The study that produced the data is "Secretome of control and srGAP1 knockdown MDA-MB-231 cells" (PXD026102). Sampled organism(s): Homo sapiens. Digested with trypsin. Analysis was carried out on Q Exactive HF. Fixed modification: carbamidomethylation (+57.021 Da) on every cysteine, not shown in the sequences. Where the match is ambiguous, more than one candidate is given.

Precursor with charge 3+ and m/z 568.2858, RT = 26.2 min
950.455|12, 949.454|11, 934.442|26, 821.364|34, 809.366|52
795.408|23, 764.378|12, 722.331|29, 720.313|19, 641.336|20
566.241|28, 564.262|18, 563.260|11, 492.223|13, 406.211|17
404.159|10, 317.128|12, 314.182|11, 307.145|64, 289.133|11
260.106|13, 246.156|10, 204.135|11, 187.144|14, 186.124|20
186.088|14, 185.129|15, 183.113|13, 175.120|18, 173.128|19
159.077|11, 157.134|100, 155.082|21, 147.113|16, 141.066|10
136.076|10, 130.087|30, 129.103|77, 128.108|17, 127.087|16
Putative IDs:
- GKAGAAAGGPGVSGVCVCK (confident)
Elemental formula: C69H119N23O23S2
Calculated mass: 1701.8291 Da
Explained intensity: 49%
Cleavages seen: 10 of 18
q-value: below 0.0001
Protein: Insulin-like growth factor-binding protein 7 (IGFBP7, Q16270)
Organism: Homo sapiens
Observed mass: 1701.836 Da
Residues the ladder does not order: G1-K2, A3-G4, A5-G9, P10-G11, G14-V15
Annotation:
950.455|12 <unassigned>, 949.454|11 <unassigned>, 934.442|26 <unassigned>, 821.364|34 <unassigned>, 809.366|52 <y7>
795.408|23 <b11>, 764.378|12 <unassigned>, 722.331|29 <y6>, 720.313|19 <unassigned>, 641.336|20 <b9>
566.241|28 <y4>, 564.262|18 <unassigned>, 563.260|11 <unassigned>, 492.223|13 <unassigned>, 406.211|17 <y3>
404.159|10 <internal-SGVC>, 317.128|12 <internal-GVC>, 314.182|11 <b4>, 307.145|64 <y2>, 289.133|11 <y2-18>
260.106|13 <unassigned>, 246.156|10 <unassigned>, 204.135|11 <unassigned>, 187.144|14 <unassigned>, 186.124|20 <b2>
186.088|14 <internal-AGG>, 185.129|15 <unassigned>, 183.113|13 <unassigned>, 175.120|18 <unassigned>, 173.128|19 <unassigned>
159.077|11 <unassigned>, 157.134|100 <unassigned>, 155.082|21 <unassigned>, 147.113|16 <y1>, 141.066|10 <unassigned>
136.076|10 <unassigned>, 130.087|30 <y1-17>, 129.103|77 <y1-18>, 128.108|17 <unassigned>, 127.087|16 <unassigned>